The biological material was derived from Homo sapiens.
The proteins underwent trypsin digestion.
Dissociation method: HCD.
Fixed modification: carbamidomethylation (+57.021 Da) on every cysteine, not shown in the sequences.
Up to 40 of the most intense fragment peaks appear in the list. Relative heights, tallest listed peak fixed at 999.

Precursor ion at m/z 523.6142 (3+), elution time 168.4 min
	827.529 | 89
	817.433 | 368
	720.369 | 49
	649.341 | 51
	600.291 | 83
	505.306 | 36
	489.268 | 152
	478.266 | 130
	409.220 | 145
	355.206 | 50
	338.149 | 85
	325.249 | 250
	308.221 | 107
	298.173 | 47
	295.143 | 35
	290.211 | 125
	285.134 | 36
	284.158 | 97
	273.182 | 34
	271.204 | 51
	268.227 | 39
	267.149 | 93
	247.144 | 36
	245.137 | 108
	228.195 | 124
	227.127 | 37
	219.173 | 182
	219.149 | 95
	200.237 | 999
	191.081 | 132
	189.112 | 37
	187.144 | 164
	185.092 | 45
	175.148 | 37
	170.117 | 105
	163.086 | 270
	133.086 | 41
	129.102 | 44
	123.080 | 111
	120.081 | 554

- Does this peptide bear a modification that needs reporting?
  Yes. Mods: carbamylation on the N-terminus.

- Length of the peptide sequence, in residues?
  Its length is 13 residues.

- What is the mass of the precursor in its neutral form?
  It is 1567.821 Da, since (m/z − 1.00728) × 3 gives that value.

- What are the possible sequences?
  (+43.01)-FFVTTLPAFFHAK
Confidence: 0.99

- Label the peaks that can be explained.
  [(120.081, "F immonium"), (129.102, "y1-H2O"), (163.086, "a1"), (191.081, "b1"), (338.149, "b2"), (355.206, "y3"), (409.220, "y7(2+)"), (600.291, "internal PAFFH"), (649.341, "y5"), (817.433, "y7")]

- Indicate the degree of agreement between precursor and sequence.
  The calculated value is m/z 523.6135, and the resulting error is +1.3 ppm.

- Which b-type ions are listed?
  b1 and b2.

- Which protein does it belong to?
  Thioredoxin-related transmembrane protein 4 (TMX4, Q9H1E5), residues 103 to 115.